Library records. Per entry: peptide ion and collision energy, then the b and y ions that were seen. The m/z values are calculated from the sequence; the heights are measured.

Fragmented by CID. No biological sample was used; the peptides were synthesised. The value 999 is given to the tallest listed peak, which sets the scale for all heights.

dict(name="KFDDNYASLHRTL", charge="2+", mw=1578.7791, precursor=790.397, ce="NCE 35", msms=[(233.15, 3, "y(2)"), (276.17, 34, "b(2)"), (389.25, 179, "y(3)"), (391.20, 124, "b(3)"), (392.17, 20, "b(6) 2+"), (399.24, 7, "y(7) 2+"), (471.20, 11, "b(8) 2+"), (506.22, 324, "b(4)"), (526.31, 357, "y(4)"), (537.79, 40, "y(9) 2+"), (595.30, 58, "y(10) 2+"), (596.28, 20, "b(10) 2+"), (620.27, 33, "b(5)"), (639.39, 188, "y(5)"), (652.82, 108, "y(11) 2+"), (674.33, 365, "b(11) 2+"), (724.85, 229, "b(12) 2+"), (726.35, 999, "y(12) 2+"), (726.43, 999, "y(6)"), (783.33, 24, "b(6)"), (797.46, 354, "y(7)"), (854.37, 92, "b(7)"), (941.40, 50, "b(8)"), (960.53, 256, "y(8)"), (1054.48, 127, "b(9)"), (1074.57, 775, "y(9)"), (1189.60, 289, "y(10)"), (1191.54, 171, "b(10)"), (1304.62, 188, "y(11)"), (1347.64, 2, "b(11)"), (1448.69, 1, "b(12)"), (1451.69, 108, "y(12)")])

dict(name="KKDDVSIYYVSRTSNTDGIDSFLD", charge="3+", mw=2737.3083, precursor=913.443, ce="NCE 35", msms=[(257.20, 3, "b(2)"), (337.18, 4, "b(6) 2+"), (372.22, 19, "b(3)"), (394.20, 27, "y(3)"), (475.25, 13, "b(8) 2+"), (481.23, 27, "y(4)"), (487.25, 31, "b(4)"), (556.78, 27, "b(9) 2+"), (586.32, 21, "b(5)"), (596.26, 49, "y(5)"), (606.32, 39, "b(10) 2+"), (673.35, 41, "b(6)"), (709.34, 48, "y(6)"), (727.89, 137, "b(12) 2+"), (764.35, 45, "y(14) 2+"), (766.36, 109, "y(7)"), (778.41, 99, "b(13) 2+"), (786.44, 63, "b(7)"), (813.88, 78, "y(15) 2+"), (821.93, 214, "b(14) 2+"), (878.95, 185, "b(15) 2+"), (881.39, 220, "y(8)"), (895.42, 313, "y(16) 2+"), (929.47, 157, "b(16) 2+"), (949.50, 49, "b(8)"), (982.44, 76, "y(9)"), (986.98, 405, "b(17) 2+"), (1015.49, 122, "b(18) 2+"), (1033.49, 14, "y(18) 2+"), (1072.04, 724, "b(19) 2+"), (1077.01, 13, "y(19) 2+"), (1096.48, 43, "y(10)"), (1112.56, 45, "b(9)"), (1126.54, 21, "y(20) 2+"), (1129.55, 405, "b(20) 2+"), (1173.07, 339, "b(21) 2+"), (1183.51, 32, "y(11)"), (1211.63, 40, "b(10)"), (1241.57, 3, "y(22) 2+"), (1246.60, 999, "b(22) 2+"), (1284.56, 27, "y(12)"), (1298.66, 8, "b(11)"), (1303.14, 42, "b(23) 2+"), (1305.61, 149, "y(23) 2+"), (1440.66, 9, "y(13)"), (1454.76, 7, "b(12)"), (1527.69, 24, "y(14)"), (1555.81, 1, "b(13)"), (1626.76, 6, "y(15)"), (1789.82, 2, "y(16)")])

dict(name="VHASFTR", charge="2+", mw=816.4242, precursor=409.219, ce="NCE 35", msms=[(175.12, 522, "y(1)"), (198.11, 11, "b(4) 2+"), (237.13, 675, "b(2)"), (276.17, 67, "y(2)"), (291.16, 6, "y(5) 2+"), (308.17, 121, "b(3)"), (322.16, 181, "b(6) 2+"), (359.69, 861, "y(6) 2+"), (395.20, 367, "b(4)"), (423.24, 36, "y(3)"), (510.27, 196, "y(4)"), (542.27, 49, "b(5)"), (581.30, 999, "y(5)"), (643.32, 59, "b(6)"), (718.36, 7, "y(6)")])

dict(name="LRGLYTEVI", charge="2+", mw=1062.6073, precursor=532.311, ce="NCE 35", msms=[(231.17, 69, "y(2)"), (270.19, 8, "b(2)"), (302.18, 1, "b(5) 2+"), (327.21, 1, "b(3)"), (360.21, 12, "y(3)"), (417.23, 120, "b(7) 2+"), (440.30, 25, "b(4)"), (461.26, 19, "y(4)"), (466.76, 999, "b(8) 2+"), (603.36, 43, "b(5)"), (624.32, 14, "y(5)"), (704.41, 33, "b(6)"), (794.43, 6, "y(7)"), (833.45, 293, "b(7)"), (932.52, 240, "b(8)"), (950.53, 3, "y(8)")])

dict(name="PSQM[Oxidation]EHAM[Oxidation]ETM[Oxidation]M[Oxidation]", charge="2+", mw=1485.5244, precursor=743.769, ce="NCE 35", msms=[(313.09, 131, "y(2)"), (313.15, 131, "b(3)"), (399.17, 17, "b(7) 2+"), (414.14, 107, "y(3)"), (537.20, 38, "b(9) 2+"), (543.18, 61, "y(4)"), (587.70, 67, "y(9) 2+"), (587.73, 67, "b(10) 2+"), (589.23, 68, "b(5)"), (661.25, 390, "b(11) 2+"), (690.21, 84, "y(5)"), (695.24, 162, "y(11) 2+"), (726.29, 999, "b(6)"), (761.25, 61, "y(6)"), (797.32, 114, "b(7)"), (898.31, 46, "y(7)"), (944.36, 82, "b(8)"), (1073.40, 154, "b(9)"), (1174.39, 101, "y(9)"), (1174.45, 101, "b(10)"), (1321.49, 31, "b(11)")])

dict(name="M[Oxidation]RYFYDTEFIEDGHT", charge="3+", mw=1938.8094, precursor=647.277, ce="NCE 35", msms=[(215.09, 21, "y(4) 2+"), (234.11, 6, "b(3) 2+"), (257.12, 61, "y(2)"), (304.14, 22, "b(2)"), (314.15, 65, "y(3)"), (336.15, 50, "y(6) 2+"), (389.17, 19, "b(5) 2+"), (409.69, 197, "y(7) 2+"), (429.17, 330, "y(4)"), (446.69, 82, "b(6) 2+"), (467.21, 25, "b(3)"), (474.21, 99, "y(8) 2+"), (497.21, 170, "b(7) 2+"), (524.73, 129, "y(9) 2+"), (558.22, 818, "y(5)"), (561.73, 652, "b(8) 2+"), (582.25, 100, "y(10) 2+"), (614.28, 92, "b(4)"), (635.27, 988, "b(9) 2+"), (663.78, 62, "y(11) 2+"), (671.30, 539, "y(6)"), (691.81, 999, "b(10) 2+"), (737.31, 5, "y(12) 2+"), (756.33, 642, "b(11) 2+"), (777.34, 315, "b(5)"), (813.84, 155, "b(12) 2+"), (818.37, 526, "y(7)"), (842.35, 314, "b(13) 2+"), (892.37, 177, "b(6)"), (896.89, 54, "y(14) 2+"), (910.88, 477, "b(14) 2+"), (947.41, 89, "y(8)"), (993.41, 52, "b(7)"), (1048.46, 20, "y(9)"), (1122.46, 254, "b(8)"), (1163.49, 17, "y(10)"), (1269.52, 98, "b(9)"), (1326.55, 1, "y(11)"), (1636.68, 1, "y(13)")])

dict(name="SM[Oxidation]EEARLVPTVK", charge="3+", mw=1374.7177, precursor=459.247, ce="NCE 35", msms=[(147.11, 13, "y(1)"), (174.12, 1, "y(3) 2+"), (222.64, 14, "y(4) 2+"), (235.07, 103, "b(2)"), (246.18, 9, "y(2)"), (272.18, 2, "y(5) 2+"), (328.72, 11, "y(6) 2+"), (347.23, 8, "y(3)"), (360.65, 54, "b(6) 2+"), (364.12, 22, "b(3)"), (406.77, 25, "y(7) 2+"), (417.19, 92, "b(7) 2+"), (442.29, 260, "y(8) 2+"), (444.28, 248, "y(4)"), (466.73, 25, "b(8) 2+"), (493.16, 51, "b(4)"), (506.81, 158, "y(9) 2+"), (515.26, 4, "b(9) 2+"), (543.35, 23, "y(5)"), (564.20, 7, "b(5)"), (565.78, 16, "b(10) 2+"), (571.33, 999, "y(10) 2+"), (644.85, 57, "y(11) 2+"), (656.43, 16, "y(6)"), (720.30, 13, "b(6)"), (833.38, 23, "b(7)"), (883.57, 1, "y(8)"), (932.45, 25, "b(8)"), (1130.55, 3, "b(10)")])

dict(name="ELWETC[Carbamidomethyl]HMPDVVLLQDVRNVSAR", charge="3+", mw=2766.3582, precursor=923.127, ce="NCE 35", msms=[(333.19, 15, "y(3)"), (401.24, 170, "y(7) 2+"), (429.21, 24, "b(3)"), (432.26, 13, "y(4)"), (522.78, 18, "y(9) 2+"), (544.22, 1, "b(8) 2+"), (546.30, 30, "y(5)"), (558.26, 31, "b(4)"), (579.32, 29, "y(10) 2+"), (635.86, 32, "y(11) 2+"), (659.30, 35, "b(5)"), (685.40, 33, "y(12) 2+"), (699.79, 58, "b(11) 2+"), (702.40, 24, "y(6)"), (734.93, 371, "y(13) 2+"), (749.33, 26, "b(12) 2+"), (792.45, 104, "y(14) 2+"), (801.47, 113, "y(7)"), (819.33, 58, "b(6)"), (840.97, 999, "y(15) 2+"), (862.41, 52, "b(14) 2+"), (906.49, 655, "y(16) 2+"), (916.50, 10, "y(8)"), (956.39, 87, "b(7)"), (975.02, 765, "y(17) 2+"), (983.96, 4, "b(16) 2+"), (1033.49, 24, "b(17) 2+"), (1044.55, 16, "y(9)"), (1055.04, 513, "y(18) 2+"), (1087.43, 124, "b(8)"), (1105.56, 532, "y(19) 2+"), (1111.54, 28, "b(18) 2+"), (1157.64, 25, "y(10)"), (1168.56, 18, "b(19) 2+"), (1170.08, 226, "y(20) 2+"), (1184.49, 18, "b(9)"), (1218.10, 37, "b(20) 2+"), (1261.61, 29, "b(21) 2+"), (1263.12, 105, "y(21) 2+"), (1270.72, 10, "y(11)"), (1297.13, 40, "b(22) 2+"), (1299.51, 59, "b(10)"), (1319.67, 21, "y(22) 2+"), (1369.79, 6, "y(12)"), (1398.58, 19, "b(11)"), (1468.86, 15, "y(13)"), (1497.65, 9, "b(12)"), (1583.89, 4, "y(14)"), (1610.73, 1, "b(13)"), (1723.82, 1, "b(14)"), (1966.90, 22, "b(16)")])

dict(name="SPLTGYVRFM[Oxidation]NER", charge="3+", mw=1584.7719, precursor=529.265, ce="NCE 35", msms=[(175.12, 6, "y(1)"), (185.09, 49, "b(2)"), (298.18, 71, "b(3)"), (399.22, 119, "b(4)"), (434.71, 28, "y(6) 2+"), (437.74, 14, "b(8) 2+"), (456.25, 24, "b(5)"), (484.24, 78, "y(7) 2+"), (511.28, 59, "b(9) 2+"), (565.77, 119, "y(8) 2+"), (584.79, 3, "b(10) 2+"), (594.28, 527, "y(9) 2+"), (619.31, 15, "b(6)"), (644.81, 999, "y(10) 2+"), (701.35, 718, "y(11) 2+"), (706.34, 27, "b(12) 2+"), (712.31, 11, "y(5)"), (718.38, 12, "b(7)"), (749.88, 25, "y(12) 2+"), (874.48, 3, "b(8)")])

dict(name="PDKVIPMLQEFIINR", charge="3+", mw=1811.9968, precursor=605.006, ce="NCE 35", msms=[(175.12, 8, "y(1)"), (213.09, 18, "b(2)"), (258.17, 12, "y(4) 2+"), (277.17, 3, "b(5) 2+"), (289.16, 104, "y(2)"), (325.70, 4, "b(6) 2+"), (331.70, 19, "y(5) 2+"), (341.18, 68, "b(3)"), (391.22, 66, "b(7) 2+"), (402.25, 360, "y(3)"), (440.25, 46, "b(4)"), (447.76, 159, "b(8) 2+"), (460.25, 92, "y(7) 2+"), (511.79, 275, "b(9) 2+"), (515.33, 297, "y(4)"), (516.80, 118, "y(8) 2+"), (553.33, 673, "b(5)"), (576.31, 374, "b(10) 2+"), (582.32, 24, "y(9) 2+"), (630.84, 999, "y(10) 2+"), (649.84, 260, "b(11) 2+"), (650.39, 260, "b(6)"), (662.40, 417, "y(5)"), (687.38, 52, "y(11) 2+"), (706.39, 205, "b(12) 2+"), (736.92, 7, "y(12) 2+"), (762.93, 111, "b(13) 2+"), (781.43, 87, "b(7)"), (791.44, 386, "y(6)"), (800.97, 22, "y(13) 2+"), (819.95, 40, "b(14) 2+"), (858.48, 7, "y(14) 2+"), (894.51, 121, "b(8)"), (919.50, 173, "y(7)"), (1022.57, 39, "b(9)"), (1032.58, 30, "y(8)"), (1151.61, 21, "b(10)"), (1163.62, 2, "y(9)"), (1260.68, 1, "y(10)"), (1298.68, 9, "b(11)"), (1411.77, 1, "b(12)")])